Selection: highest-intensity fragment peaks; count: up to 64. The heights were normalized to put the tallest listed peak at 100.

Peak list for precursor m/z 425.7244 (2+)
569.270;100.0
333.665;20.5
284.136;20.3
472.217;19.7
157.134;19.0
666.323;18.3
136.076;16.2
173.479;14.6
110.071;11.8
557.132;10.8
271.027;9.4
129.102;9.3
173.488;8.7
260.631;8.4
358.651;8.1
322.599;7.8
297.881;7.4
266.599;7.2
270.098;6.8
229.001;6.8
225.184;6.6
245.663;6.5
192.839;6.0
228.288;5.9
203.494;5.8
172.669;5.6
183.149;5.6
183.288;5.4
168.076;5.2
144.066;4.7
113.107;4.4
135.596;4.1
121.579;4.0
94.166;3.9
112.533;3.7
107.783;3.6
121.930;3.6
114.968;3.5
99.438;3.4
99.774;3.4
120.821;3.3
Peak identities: y_3 +HGA (284.136); y_5 +ST (472.217); y_6 +P (569.270); y_7 +P (666.323); y_7²⁺ (333.665); a_2 (157.134); imm(H) (110.071)
Putative peptide: ALPPSTHGA (confidence 99%)
Elemental formula: C37H59N11O12
Share of listed intensity explained: 49%
Bonds covered: 4 of 8
From protein: Proprotein convertase subtilisin/kexin type 9 (PCSK9, Q8NBP7)
Neutral mass: 849.434 Da
Order taken from the database: A1-L2, S5-T6, H7-A9

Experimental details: Sample source (organism): Homo sapiens. Experimental condition: run type: fraction series; strain: SK-N-MC expressing HLA-A*02:01; material: cells; health: Ewing sarcoma; treatment: untreated; extract: HLA class I peptides (bb7.2 immunoprecipitation); fraction: 8. No protease was added before measurement. MS used: Orbitrap Fusion.